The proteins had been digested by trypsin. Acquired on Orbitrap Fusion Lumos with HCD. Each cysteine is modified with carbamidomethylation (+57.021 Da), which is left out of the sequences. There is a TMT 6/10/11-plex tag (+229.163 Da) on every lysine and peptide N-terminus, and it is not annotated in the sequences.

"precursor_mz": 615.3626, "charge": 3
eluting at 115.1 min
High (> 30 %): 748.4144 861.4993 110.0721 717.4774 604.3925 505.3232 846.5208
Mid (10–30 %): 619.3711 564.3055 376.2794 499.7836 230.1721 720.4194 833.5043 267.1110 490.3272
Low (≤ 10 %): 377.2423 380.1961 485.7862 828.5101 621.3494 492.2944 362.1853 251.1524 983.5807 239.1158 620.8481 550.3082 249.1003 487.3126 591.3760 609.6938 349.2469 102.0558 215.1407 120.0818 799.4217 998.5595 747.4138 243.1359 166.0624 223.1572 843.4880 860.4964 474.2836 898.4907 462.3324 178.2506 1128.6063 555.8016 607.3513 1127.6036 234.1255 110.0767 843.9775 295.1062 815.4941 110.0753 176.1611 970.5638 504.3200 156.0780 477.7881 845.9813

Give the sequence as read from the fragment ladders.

Neutral mass 1843.066 Da (precursor m/z 615.3626, 3+).

Reading from the C-terminal end, the y series starts at water plus a proton (19.018):
y1 376.2794: +357.2616 = K(+229.16)
y2 505.3232: +129.0438 = E
y3 604.3925: +99.0693 = V
y4 717.4774: +113.0849 = L/I
y5 846.5208: +129.0434 = E
y6 983.5807: +137.0599 = H
Difference between MH+ and the last y ion: 860.49 = a gap, left open

b ladder, read from the N-terminal end, beginning with a proton (1.007):
b1 377.2423: +376.2350 = F with the terminal +229.16
b2 490.3272: +113.0849 = L/I
b3 619.3711: +129.0439 = E
b4 748.4144: +129.0433 = E
b5 861.4993: +113.0849 = L/I
b6 998.5595: +137.0602 = H
b7 1127.6036: +129.0441 = E

Match = FLEELHELVEK, mass (calc.) = 1843.050 Da. These steps cannot tell L from I.

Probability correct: 99%
Ions assigned: 102.06 = imm(E) | 110.07 = imm(H) | 120.08 = imm(F) | 215.14 = LE-CO internal | 223.16 = LH-CO internal | 230.17 = whole tag | 239.12 = HE-CO internal | 243.14 = LE internal | 249.10 = HE-H2O internal | 251.15 = LH internal | 267.11 = HE internal | 349.25 = a_1+ | 362.19 = ELH-H2O internal | 376.28 = y_1+ | 377.24 = b_1+ | 380.20 = ELH internal | 462.33 = a_2+ | 487.31 = y_2-H2O+ | 490.33 = b_2+ | 492.29 = y_6++ | 499.78 = b_6++ | 505.32 = y_2+ | 564.31 = b_7++ | 591.38 = a_3+ | 604.39 = y_3+ | 619.37 = b_3+ | 620.85 = b_8++ | 621.35 = b_8++ isotope | 717.48 = y_4+ | 720.42 = a_4+ | 748.41 = b_4+ | 828.51 = y_5-H2O+ | 833.50 = a_5+ | 843.49 = b_5-H2O+ | 846.52 = y_5+ | 861.50 = b_5+ | 970.56 = a_6+ | 983.58 = y_6+ | 998.56 = b_6+ | 1127.60 = b_7+ | 1128.61 = b_7+ isotope